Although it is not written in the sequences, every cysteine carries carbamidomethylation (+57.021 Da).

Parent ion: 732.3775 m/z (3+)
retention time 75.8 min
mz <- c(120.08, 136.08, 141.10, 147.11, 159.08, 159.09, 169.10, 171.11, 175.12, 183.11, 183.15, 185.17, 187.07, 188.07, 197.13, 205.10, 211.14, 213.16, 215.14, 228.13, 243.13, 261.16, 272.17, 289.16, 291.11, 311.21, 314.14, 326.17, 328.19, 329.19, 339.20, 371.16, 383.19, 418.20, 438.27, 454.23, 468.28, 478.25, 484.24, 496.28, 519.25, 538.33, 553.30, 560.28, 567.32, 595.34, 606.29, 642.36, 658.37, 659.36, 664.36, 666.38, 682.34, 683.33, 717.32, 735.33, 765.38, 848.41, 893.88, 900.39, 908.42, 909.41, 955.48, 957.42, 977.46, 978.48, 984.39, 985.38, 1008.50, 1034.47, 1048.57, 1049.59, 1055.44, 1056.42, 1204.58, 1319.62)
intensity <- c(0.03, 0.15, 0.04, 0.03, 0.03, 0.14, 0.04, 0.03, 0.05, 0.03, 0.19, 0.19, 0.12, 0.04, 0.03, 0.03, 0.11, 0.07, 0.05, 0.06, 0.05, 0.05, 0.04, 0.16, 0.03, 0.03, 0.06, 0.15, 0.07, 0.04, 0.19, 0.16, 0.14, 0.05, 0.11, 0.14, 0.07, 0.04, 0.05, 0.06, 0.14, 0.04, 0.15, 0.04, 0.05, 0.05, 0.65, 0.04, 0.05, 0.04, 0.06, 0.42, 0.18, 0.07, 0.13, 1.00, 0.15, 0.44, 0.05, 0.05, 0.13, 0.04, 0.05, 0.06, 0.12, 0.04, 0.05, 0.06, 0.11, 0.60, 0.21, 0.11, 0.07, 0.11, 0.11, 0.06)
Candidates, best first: {"VIDPLGAPIDGLGEIESTENR": "99%"}
Elemental formula: C94H155N25O35
Calculated monoisotopic mass: 2194.1117 Da
Intensity explained: 69%
Residues the ladder does not order: V1-I2, P4-L5, P8-I9
Ion assignments:
  141.10 int. AP-CO
  159.08 int. GE-CO
  169.10 int. AP
  171.11 int. LG
  175.12 y1
  183.15 int. PL-CO
  185.17 a2
  187.07 int. GE
  211.14 int. PL
  213.16 b2
  215.14 int. EI-CO
  228.13 int. GLG
  243.13 int. EI
  289.16 y2
  326.17 int. IDP
  328.19 b3
  339.20 int. PLGA
  383.19 int. DPLG
  418.20 y3
  496.28 int. PIDGL
  519.25 y4
  538.33 b5
  553.30 int. PIDGLG
  595.34 b6
  606.29 y5
  666.38 b7
  717.32 y6-H2O
  735.33 y6
  765.38 y14^2
  848.41 y7
  977.46 y8
  1034.47 y9
  1048.57 b11
  1204.58 y11
  1319.62 y12

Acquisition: enzyme=trypsin. These are HCD spectra acquired on Q Exactive.